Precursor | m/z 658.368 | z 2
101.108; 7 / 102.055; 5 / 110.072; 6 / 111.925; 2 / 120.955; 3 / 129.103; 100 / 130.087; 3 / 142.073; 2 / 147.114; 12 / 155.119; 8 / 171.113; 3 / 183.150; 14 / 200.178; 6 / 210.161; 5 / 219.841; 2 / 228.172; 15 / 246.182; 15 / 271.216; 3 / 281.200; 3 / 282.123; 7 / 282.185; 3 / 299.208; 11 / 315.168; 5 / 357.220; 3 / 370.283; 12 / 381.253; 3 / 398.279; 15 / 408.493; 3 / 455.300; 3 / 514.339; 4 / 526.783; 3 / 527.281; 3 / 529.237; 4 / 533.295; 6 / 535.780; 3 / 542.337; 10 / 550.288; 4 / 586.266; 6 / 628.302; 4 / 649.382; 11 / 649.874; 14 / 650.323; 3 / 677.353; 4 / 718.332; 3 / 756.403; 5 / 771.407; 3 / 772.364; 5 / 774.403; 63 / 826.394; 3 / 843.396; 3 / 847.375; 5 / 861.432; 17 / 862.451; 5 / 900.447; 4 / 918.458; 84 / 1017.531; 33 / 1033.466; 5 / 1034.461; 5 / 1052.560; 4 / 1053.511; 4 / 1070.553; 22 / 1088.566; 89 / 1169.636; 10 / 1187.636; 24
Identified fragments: 147.114 is y(1) +K, 246.182 is y(2) +V, 533.295 is y(5) +GTE, 677.353 is y(7) +GS, 774.403 is y(8) +P, 861.432 is y(9) +S, 918.458 is y(10) +G, 1017.531 is y(11) +V, 1088.566 is y(12) +A, 1187.636 is y(13) +V, 228.172 is b(2) +KV, 299.208 is b(3) +A, 398.279 is b(4) +V, 455.300 is b(5) +G, 542.337 is b(6) +S, 1070.553 is b(12), 535.780 is b(12)++, 129.103 is y(1)-H2O, 130.087 is y(1)-NH3, 357.220 is y(3)-H2O, 900.447 is y(10)-H2O, 210.161 is b(2)-H2O, 281.200 is b(3)-H2O, 282.185 is b(3)-NH3, 381.253 is b(4)-NH3, 101.108 is a(1), 200.178 is a(2), 271.216 is a(3), 370.283 is a(4), 514.339 is a(6), 171.113 is int. VA, 315.168 is int. AVGS, 102.055 is imm(E)
Putative IDs:
1. KVAVGSPGSGTEVK [99%]
PTMs: none; Elemental formula: C56H98N16O20; Intensity explained: 79%; Bond coverage: 10 of 13

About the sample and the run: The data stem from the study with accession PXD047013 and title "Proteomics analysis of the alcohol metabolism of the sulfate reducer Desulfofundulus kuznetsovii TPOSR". The sample analysed here came from Desulfofundulus sp. TPOSR. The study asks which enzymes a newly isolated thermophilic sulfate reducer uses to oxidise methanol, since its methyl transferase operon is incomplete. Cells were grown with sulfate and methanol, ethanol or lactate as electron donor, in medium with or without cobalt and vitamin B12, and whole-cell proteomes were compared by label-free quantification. Recorded for this sample: strain: TPOSR (DSM 110707); genome: GCF_011393055.1; material: cells; treatment: methanol (20 mM) as electron donor; time: mid-exponential phase. The peptides come from proteins digested with trypsin. The instrument in this experiment was Orbitrap Exploris 480; ions were fragmented by HCD.